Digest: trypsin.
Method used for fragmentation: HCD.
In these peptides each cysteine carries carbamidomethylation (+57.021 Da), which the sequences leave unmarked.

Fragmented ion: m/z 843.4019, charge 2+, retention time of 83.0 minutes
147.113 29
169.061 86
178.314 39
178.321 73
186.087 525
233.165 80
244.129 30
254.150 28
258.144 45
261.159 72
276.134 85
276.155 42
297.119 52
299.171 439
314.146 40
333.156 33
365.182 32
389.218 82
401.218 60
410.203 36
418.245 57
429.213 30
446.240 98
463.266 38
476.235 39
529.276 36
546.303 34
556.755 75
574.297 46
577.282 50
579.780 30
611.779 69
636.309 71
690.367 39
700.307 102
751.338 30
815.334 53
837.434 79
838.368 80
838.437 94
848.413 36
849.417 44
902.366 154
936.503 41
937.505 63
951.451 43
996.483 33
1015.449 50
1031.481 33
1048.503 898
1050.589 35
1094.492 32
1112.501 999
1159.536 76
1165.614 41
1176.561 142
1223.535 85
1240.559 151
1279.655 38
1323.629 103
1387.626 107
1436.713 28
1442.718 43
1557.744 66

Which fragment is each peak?
700.307: y5; 815.334: y6 +D; 902.366: y7 +S; 1015.449: y8 +L; 1112.501: y9 +P; 556.755: y9^2+; 1240.559: y10 +Q; 1387.626: y11 +F; 186.087: b2 +GQ; 299.171: b3 +L; 446.240: b4 +F; 574.297: b5 +Q; 636.309: y5-CH4SO; 751.338: y6-CH4SO; 838.368: y7-CH4SO; 951.451: y8-CH4SO; 1048.503: y9-CH4SO; 1094.492: y9-H2O; 1176.561: y10-CH4SO; 1223.535: y10-NH3; 611.779: y10-H2O^2+; 1323.629: y11-CH4SO; 1436.713: y12-CH4SO; 169.061: b2-NH3; 429.213: b4-NH3; 418.245: a4; 546.303: a5; 233.165: int LF-CO; 261.159: int LF; 276.134: int FQ; 389.218: int QLF

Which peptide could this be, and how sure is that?
GQLFQPLSDNYTM(+15.99)R (confidence 0.99)

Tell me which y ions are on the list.
y5, y6, y7, y8, y9, y10 and y11.

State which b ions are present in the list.
b2, b3, b4 and b5.

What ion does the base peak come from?
At m/z 1112.501: y9, corresponding to the last 9 residues (PLSDNYTMR), charge 1+.

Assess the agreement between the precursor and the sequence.
That is an error of +0.8 ppm, since the calculated m/z is 843.4012.